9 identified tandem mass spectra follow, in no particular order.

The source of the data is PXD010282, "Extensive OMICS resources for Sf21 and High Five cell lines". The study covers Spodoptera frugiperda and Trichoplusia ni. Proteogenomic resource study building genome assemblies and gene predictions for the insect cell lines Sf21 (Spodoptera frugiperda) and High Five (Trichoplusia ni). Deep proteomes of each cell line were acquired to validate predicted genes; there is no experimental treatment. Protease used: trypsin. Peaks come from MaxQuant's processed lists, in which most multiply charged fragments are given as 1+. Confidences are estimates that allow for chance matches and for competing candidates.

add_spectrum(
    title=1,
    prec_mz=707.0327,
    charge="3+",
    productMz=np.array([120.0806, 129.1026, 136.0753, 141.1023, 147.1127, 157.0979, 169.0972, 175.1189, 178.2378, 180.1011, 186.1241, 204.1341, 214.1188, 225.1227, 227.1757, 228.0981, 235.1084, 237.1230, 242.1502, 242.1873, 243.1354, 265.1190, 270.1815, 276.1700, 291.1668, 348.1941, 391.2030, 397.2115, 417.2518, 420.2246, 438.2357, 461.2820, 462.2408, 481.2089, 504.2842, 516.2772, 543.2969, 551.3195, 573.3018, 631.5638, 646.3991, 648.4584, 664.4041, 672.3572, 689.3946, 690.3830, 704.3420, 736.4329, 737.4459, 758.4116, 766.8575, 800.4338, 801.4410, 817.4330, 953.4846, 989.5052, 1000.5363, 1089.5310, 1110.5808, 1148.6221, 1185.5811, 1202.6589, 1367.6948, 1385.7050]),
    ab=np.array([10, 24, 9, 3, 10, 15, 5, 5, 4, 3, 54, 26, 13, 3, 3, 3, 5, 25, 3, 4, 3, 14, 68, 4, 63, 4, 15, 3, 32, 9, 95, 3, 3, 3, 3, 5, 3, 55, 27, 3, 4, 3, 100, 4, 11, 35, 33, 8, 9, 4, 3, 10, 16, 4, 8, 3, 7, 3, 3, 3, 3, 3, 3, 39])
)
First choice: NVSGTFKPGELTAIMGPSGAGK (probable)
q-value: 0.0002
From protein: ATP-binding cassette sub-family G member 1 (LOC113497699, A0A7E5VXX7)
Position in protein: 55-76
Protein's organism: Trichoplusia ni
Measured neutral mass: 2118.076 Da
Fragment assignments:
F immonium 120.0806
y1-H2O 129.1026
y1 147.1127
a2 186.1241
y2 204.1341
b2 214.1188
y6 516.2772
y7 573.3018
y8 704.3420
y9 817.4330
y20²⁺ 953.4846
y11 989.5052
y15-H2O 1367.6948
y15 1385.7050

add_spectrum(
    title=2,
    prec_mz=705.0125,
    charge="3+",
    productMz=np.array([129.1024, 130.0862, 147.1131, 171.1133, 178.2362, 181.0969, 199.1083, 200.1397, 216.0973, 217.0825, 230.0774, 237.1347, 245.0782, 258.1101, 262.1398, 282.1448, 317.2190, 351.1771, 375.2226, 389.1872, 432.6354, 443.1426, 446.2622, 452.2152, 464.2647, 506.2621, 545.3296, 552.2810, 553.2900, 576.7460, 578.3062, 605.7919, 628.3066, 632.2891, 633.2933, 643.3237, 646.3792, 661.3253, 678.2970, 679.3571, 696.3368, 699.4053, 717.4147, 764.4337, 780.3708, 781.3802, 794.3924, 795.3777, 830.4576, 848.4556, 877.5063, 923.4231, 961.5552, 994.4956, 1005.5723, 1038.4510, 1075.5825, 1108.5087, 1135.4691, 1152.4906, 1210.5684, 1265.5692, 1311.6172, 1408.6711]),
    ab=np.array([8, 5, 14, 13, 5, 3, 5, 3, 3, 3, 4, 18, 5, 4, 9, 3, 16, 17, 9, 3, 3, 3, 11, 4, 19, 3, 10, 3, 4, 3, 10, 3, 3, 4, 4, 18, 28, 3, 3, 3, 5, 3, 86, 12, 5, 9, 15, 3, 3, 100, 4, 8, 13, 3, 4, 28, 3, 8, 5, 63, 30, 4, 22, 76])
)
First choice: VHNINTDEDNLMATVEGLK (confident)
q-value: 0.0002
Measured neutral mass: 2112.016 Da
Fragment assignments:
y1-H2O 129.1024
y1-NH3 130.0862
y1 147.1131
int GL 171.1133
int NT 216.0973
int TD 217.0825
int DN 230.0774
b2 237.1347
int DE 245.0782
y3 317.2190
b3 351.1771
y4 446.2622
b4 464.2647
y5 545.3296
b10²⁺ 576.7460
b5 578.3062
b11²⁺ 633.2933
y6 646.3792
b6 679.3571
y7-H2O 699.4053
y7 717.4147
y8 848.4556
b8 923.4231
b9 1038.4510
y10 1075.5825
b10-NH3 1135.4691
b10 1152.4906
b11 1265.5692

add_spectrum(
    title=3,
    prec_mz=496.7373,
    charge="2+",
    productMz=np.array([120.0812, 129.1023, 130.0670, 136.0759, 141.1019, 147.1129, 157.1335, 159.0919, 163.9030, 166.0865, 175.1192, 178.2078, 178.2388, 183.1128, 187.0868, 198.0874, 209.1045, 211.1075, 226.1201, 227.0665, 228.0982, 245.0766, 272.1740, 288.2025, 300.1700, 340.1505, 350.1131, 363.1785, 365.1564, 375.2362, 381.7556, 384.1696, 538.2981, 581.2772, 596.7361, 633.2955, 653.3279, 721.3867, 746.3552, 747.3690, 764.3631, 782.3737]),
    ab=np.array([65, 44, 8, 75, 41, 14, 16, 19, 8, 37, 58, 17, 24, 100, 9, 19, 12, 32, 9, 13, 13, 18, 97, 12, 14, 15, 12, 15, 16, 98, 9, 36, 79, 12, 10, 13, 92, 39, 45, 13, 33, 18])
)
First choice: [Gln->pyro-Glu]-QVEDYSLR (confident)
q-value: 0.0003
From protein: Very long-chain fatty acid transport protein (LOC113501233, A0A7E5WBP1)
Position in protein: 160-167
Protein's organism: Trichoplusia ni
Measured neutral mass: 991.460 Da
Fragment assignments:
Y immonium 136.0759
y1 175.1192
a2 183.1128
b2 211.1075
int ED-H2O 227.0665
int ED 245.0766
y2 288.2025
b3 340.1505
y3 375.2362
y4 538.2981
y5 653.3279
y6-H2O 764.3631
y6 782.3737

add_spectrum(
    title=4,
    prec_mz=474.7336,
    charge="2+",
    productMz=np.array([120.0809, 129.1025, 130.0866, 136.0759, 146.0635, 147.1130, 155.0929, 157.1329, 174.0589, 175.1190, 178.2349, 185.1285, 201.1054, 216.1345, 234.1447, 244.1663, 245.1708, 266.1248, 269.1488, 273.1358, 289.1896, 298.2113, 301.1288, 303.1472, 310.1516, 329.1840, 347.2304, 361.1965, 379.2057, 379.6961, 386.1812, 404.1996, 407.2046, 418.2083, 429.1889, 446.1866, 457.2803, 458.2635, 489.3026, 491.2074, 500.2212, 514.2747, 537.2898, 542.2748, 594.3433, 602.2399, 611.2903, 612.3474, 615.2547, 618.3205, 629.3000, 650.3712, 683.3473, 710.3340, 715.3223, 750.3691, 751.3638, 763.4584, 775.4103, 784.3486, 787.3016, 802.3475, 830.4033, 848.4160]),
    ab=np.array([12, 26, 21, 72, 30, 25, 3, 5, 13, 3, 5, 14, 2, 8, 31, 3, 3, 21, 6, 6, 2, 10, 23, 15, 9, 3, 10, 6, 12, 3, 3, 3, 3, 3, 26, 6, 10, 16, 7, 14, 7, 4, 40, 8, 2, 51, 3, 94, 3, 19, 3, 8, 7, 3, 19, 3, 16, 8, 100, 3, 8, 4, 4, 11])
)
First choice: [Acetyl]-MYHQLSK (confident)
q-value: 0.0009
From protein: Uncharacterized protein LOC113497545 (LOC113497545, A0A7E5VXD0)
Position in protein: 1-7
Protein's organism: Trichoplusia ni
Measured neutral mass: 947.453 Da
Fragment assignments:
y1-H2O 129.1025
y1-NH3 130.0866
Y immonium 136.0759
a1 146.0635
y1 147.1130
b1 174.0589
y2-H2O 216.1345
y2 234.1447
int HQ 266.1248
int YH-CO 273.1358
int YH 301.1288
int QLS 329.1840
y3 347.2304
y6-H2O²⁺ 379.2057
y6-NH3²⁺ 379.6961
int YHQ 429.1889
a3 446.1866
y4-H2O 457.2803
y4-NH3 458.2635
int YHQL 542.2748
y5-H2O 594.3433
b4 602.2399
y5 612.3474
b5 715.3223
y6 775.4103
b6-H2O 784.3486
b6 802.3475

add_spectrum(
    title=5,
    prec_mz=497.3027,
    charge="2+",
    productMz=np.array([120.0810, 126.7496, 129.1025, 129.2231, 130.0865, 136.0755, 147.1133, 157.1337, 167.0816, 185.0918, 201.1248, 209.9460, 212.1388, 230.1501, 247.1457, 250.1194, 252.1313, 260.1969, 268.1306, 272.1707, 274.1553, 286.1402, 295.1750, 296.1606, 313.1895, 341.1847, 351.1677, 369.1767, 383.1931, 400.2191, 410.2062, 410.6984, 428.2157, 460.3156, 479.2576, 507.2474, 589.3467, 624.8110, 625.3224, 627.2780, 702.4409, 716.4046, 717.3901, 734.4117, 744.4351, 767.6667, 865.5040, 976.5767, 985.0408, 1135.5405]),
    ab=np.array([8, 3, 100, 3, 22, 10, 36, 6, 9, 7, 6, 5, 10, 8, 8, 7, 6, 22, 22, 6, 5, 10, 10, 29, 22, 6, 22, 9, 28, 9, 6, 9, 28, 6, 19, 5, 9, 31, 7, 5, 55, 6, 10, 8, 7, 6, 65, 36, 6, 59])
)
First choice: KYIETVLK (confident)
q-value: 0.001
From protein: Piwi-like protein Ago3 (LOC113491833, A0A7E5V964)
Position in protein: 491-498
Protein's organism: Trichoplusia ni
Measured neutral mass: 992.591 Da
Fragment assignments:
y1-H2O 129.1025
y1-NH3 130.0865
Y immonium 136.0755
y1 147.1133
y2 260.1969
b2-H2O 274.1553
y4 460.3156
int YIET 507.2474
y6 702.4409
b6-H2O 716.4046
b6-NH3 717.3901
b6 734.4117
y7 865.5040

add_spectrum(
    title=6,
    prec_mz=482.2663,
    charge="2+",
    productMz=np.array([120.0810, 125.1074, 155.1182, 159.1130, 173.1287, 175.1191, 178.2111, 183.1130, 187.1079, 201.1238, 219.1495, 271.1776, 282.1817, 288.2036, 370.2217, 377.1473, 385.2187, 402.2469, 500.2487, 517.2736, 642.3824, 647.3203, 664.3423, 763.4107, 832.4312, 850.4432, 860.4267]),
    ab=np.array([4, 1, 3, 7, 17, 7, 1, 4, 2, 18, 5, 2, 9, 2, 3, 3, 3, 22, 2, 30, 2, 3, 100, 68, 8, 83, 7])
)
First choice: LSVFDNLR (confident)
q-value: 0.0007
From protein: Disks large-associated protein 5 (LOC113498094, A0A7E5VZM5)
Position in protein: 48-55
Protein's organism: Trichoplusia ni
Measured neutral mass: 962.518 Da
Fragment assignments:
F immonium 120.0810
int SV-CO 159.1130
a2 173.1287
y1 175.1191
b2-H2O 183.1130
int SV 187.1079
b2 201.1238
y2-NH3 271.1776
b3-H2O 282.1817
y2 288.2036
int FDN 377.1473
y3-NH3 385.2187
y3 402.2469
y4-NH3 500.2487
y4 517.2736
y5-NH3 647.3203
y5 664.3423
y6 763.4107
y7-H2O 832.4312
y7 850.4432

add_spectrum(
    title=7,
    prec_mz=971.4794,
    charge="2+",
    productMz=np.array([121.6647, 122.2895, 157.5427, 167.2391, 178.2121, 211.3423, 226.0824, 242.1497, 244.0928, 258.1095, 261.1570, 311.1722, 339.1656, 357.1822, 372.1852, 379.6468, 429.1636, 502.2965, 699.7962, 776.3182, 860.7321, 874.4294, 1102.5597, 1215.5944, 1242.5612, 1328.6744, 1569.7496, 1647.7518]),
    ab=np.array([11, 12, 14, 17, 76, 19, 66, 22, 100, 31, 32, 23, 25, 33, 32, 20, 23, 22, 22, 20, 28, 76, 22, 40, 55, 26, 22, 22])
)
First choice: ENIQELNNLNEELQNK (probable)
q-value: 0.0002
Measured neutral mass: 1940.944 Da
Fragment assignments:
b2-H2O 226.0824
int IQ 242.1497
b2 244.0928
int QE 258.1095
y2 261.1570
b3-H2O 339.1656
b3 357.1822
y3-NH3 372.1852
y4 502.2965
y7 874.4294
y10 1215.5944
y11 1328.6744

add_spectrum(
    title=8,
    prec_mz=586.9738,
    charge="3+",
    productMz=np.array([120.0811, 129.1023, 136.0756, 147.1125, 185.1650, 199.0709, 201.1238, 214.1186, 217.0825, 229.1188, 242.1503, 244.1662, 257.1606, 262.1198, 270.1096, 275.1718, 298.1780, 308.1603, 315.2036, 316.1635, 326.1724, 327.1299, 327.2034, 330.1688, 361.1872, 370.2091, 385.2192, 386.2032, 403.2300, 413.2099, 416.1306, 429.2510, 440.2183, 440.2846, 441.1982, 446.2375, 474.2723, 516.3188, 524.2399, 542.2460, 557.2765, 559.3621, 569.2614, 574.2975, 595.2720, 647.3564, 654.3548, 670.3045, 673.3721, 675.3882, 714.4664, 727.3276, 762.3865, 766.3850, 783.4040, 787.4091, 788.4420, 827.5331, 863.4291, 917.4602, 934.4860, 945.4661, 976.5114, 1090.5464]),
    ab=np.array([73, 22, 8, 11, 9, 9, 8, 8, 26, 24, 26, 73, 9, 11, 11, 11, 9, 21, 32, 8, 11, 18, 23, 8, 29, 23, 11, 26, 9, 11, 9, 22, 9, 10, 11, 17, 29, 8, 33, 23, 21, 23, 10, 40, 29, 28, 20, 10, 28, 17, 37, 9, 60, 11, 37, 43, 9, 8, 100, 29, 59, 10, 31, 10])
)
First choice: LQQVNAEITDMIQQK (confident)
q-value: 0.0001
From protein: Protein UXT homolog (LOC113498754, A0A7E5W262)
Position in protein: 32-46
Protein's organism: Trichoplusia ni
Measured neutral mass: 1757.900 Da
Fragment assignments:
y1-H2O 129.1023
y1 147.1125
b2 242.1503
y2-H2O 257.1606
y2 275.1718
int ITD 330.1688
b3 370.2091
y3-H2O 385.2192
y3-NH3 386.2032
y3 403.2300
y4 516.3188
y5 647.3564
b6 654.3548
y6 762.3865
b7-NH3 766.3850
b7 783.4040
y7 863.4291
y8 976.5114

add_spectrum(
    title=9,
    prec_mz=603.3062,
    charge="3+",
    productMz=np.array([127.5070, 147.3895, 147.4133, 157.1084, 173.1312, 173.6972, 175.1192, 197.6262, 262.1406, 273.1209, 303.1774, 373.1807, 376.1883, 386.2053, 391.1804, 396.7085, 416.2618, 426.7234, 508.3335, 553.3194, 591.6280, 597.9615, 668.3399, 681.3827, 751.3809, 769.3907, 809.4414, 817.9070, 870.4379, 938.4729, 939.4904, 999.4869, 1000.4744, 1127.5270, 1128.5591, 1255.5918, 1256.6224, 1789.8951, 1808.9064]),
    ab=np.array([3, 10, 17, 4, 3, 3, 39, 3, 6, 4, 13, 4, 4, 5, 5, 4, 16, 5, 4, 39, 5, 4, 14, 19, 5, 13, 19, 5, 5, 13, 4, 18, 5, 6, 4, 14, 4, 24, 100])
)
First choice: RPALDDTTEQQHIQR (confident)
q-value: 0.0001
From protein: Syntaxin-16 (LOC113494421, A0A7E5VJT2)
Position in protein: 91-105
Protein's organism: Trichoplusia ni
Measured neutral mass: 1806.897 Da
Fragment assignments:
y1-H2O 157.1084
y1 175.1192
y2 303.1774
b7-H2O²⁺ 376.1883
y6-NH3²⁺ 396.7085
y3 416.2618
b5 553.3194
b6 668.3399
y5 681.3827
b7-H2O 751.3809
b7 769.3907
y6 809.4414
y14-NH3²⁺ 817.9070
b8 870.4379
y7 938.4729
b9 999.4869
b10 1127.5270
b11 1255.5918